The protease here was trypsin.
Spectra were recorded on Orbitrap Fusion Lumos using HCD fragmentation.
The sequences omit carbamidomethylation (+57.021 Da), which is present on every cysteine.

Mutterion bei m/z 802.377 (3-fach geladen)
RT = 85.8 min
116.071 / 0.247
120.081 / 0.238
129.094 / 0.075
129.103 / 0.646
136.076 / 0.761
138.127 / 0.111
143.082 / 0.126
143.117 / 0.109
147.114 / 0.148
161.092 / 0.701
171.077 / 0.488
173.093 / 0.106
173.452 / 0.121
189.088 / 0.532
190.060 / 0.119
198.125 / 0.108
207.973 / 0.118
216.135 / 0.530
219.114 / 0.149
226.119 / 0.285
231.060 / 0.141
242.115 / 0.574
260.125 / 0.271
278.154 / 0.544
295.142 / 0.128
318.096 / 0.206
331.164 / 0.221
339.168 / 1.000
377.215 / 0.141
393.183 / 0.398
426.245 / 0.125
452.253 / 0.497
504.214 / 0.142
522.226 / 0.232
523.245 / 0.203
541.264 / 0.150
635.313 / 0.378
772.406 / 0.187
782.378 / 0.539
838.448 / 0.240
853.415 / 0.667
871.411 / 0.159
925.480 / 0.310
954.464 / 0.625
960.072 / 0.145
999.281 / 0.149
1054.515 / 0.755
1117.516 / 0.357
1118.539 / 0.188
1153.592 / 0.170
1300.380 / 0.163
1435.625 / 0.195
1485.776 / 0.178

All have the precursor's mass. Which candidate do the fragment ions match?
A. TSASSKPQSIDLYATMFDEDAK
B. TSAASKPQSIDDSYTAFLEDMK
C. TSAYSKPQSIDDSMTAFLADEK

B

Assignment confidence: confident, 99%
Marked peaks: {"120.08": "immonium F", "129.10": "y1-H2O", "136.08": "immonium Y", "143.08": "internal-AA", "147.11": "y1", "161.09": "a2", "171.08": "b2-H2O", "173.09": "internal-TA", "189.09": "b2", "198.13": "internal-PQ-CO", "216.14": "internal-SK", "219.11": "internal-AF", "226.12": "internal-PQ", "231.06": "internal-DD", "242.12": "b3-H2O", "260.13": "b3", "278.15": "y2", "318.10": "internal-DDS", "331.16": "b4", "393.18": "y3", "504.21": "y4-H2O", "522.23": "y4", "541.26": "internal-PQSID", "635.31": "y5", "782.38": "y6", "853.42": "y7", "954.46": "y8"}